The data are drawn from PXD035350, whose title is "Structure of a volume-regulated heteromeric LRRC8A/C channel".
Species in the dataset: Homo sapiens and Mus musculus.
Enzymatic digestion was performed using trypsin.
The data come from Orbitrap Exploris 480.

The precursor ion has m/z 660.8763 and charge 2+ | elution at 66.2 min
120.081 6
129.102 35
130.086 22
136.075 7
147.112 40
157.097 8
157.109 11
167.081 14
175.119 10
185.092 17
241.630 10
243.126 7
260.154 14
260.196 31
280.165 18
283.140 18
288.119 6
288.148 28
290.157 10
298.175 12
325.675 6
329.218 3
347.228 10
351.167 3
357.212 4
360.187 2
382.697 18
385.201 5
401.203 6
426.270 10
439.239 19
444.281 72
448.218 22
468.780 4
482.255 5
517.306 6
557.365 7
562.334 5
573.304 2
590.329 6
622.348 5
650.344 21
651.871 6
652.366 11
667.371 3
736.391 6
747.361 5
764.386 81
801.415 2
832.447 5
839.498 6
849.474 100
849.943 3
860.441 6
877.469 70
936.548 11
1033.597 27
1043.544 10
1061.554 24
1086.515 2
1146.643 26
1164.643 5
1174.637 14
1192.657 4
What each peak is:
y1-H2O	129.102
y1-NH3	130.086
y1	147.112
int(PS-CO)	157.097
int(PS-H2O)	167.081
int(PS)	185.092
a2	260.154
y2	260.196
int(LPS-H2O)	280.165
int(PAN)	283.140
b2	288.148
int(LPS)	298.175
b6++	325.675
y3-H2O	329.218
y3	347.228
b7++	382.697
b3	385.201
y4-H2O	426.270
b8++	439.239
y4	444.281
y9++	468.780
b4	482.255
y10++	517.306
y5	557.365
int(PPPANL)	590.329
a6	622.348
b6	650.344
p-H2O++	651.871
p-NH3++	652.366
a7	736.391
b7-NH3	747.361
b7	764.386
y8	839.498
a8	849.474
b8-NH3	860.441
b8	877.469
y9	936.548
y10	1033.597
b10-H2O	1043.544
b10	1061.554
y11-H2O	1146.643
y11	1164.643
b11	1174.637
Proposed peptide: RMPPPANLPSLK
Estimated confidence: 99%
Other candidates: none close
Molecular formula: C59H101N17O15S; Calculated monoisotopic mass: 1319.7384 Da; Bond coverage: 10 of 11; Observed mass: 1319.738 Da